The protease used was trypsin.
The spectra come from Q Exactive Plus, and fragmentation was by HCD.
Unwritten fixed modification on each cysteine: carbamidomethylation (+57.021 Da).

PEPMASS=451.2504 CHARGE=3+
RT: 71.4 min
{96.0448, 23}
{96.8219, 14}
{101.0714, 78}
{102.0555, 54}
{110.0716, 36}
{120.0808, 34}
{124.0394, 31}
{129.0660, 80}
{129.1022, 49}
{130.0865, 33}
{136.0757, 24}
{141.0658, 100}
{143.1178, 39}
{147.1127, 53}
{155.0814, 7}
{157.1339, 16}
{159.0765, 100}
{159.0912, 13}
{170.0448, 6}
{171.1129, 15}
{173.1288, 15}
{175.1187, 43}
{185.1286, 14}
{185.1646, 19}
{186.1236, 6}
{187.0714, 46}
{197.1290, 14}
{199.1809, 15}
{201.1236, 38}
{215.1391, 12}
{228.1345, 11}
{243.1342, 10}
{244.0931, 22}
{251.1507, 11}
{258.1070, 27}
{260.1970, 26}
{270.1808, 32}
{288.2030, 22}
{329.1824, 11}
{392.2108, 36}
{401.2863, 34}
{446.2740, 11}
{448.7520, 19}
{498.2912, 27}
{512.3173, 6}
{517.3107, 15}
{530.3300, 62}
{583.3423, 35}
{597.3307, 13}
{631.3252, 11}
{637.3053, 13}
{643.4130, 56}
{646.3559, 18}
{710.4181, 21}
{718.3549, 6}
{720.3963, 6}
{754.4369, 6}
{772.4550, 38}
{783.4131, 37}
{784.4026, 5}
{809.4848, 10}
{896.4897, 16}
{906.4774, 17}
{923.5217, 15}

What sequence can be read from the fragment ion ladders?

The 3+ precursor ion, m/z 451.2504, has neutral mass 1350.729 Da.

y fragments, read from the C-terminus, starting with one water and one proton (19.018):
y1 147.1127: +128.0949 = K
y2 260.1970: +113.0843 = L/I
y3 446.2740: +186.0770 = W
y4 517.3107: +71.0367 = A
y5 646.3559: +129.0452 = E
y6 783.4131: +137.0572 = H
y7 896.4897: +113.0766 = L/I
MH+ exceeds the last y ion by 455.25, corresponding to a gap that this step does not resolve

With a proton (1.007) as the starting point, the b ladder from the N-terminus reads:
b? 187.0714: +186.0641 = possibly W, or A + D, or E + G (order not shown)
b? 244.0931: +57.0217 = G
b? 906.4774: +662.3843 = a gap that this step does not resolve
Between the last b ion and the whole peptide (MH+ - H2O): 427.25 = a gap that this step does not resolve

Across the two ladders, b 244.0931 to the complement of y 896.4897: 212.16 = possibly L/I + V (order not shown)

From these steps alone: {186.0641}G{212.16}LHEAWLK. Leu and Ile weigh the same, so both are written L.

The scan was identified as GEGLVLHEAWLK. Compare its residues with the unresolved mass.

GE weighs 186.064, for the gap of 186.0641.
LV weighs 212.152, for the gap of 212.16.
Peptide mass: 1350.730 Da (calculated).

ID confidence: 99%
Fragment matches: [(102.0555, "imm(E)"), (110.0716, "imm(H)"), (129.1022, "y1-H2O"), (130.0865, "y1-NH3"), (147.1127, "y1"), (159.0765, "a2"), (159.0912, "imm(W)"), (187.0714, "b2"), (244.0931, "b3"), (260.1970, "y2"), (270.1808, "GLV internal"), (392.2108, "y6^2+"), (446.2740, "y3"), (448.7520, "y7^2+"), (498.2912, "y8^2+"), (517.3107, "y4"), (583.3423, "y10^2+"), (646.3559, "y5"), (783.4131, "y6"), (896.4897, "y7"), (906.4774, "b9")]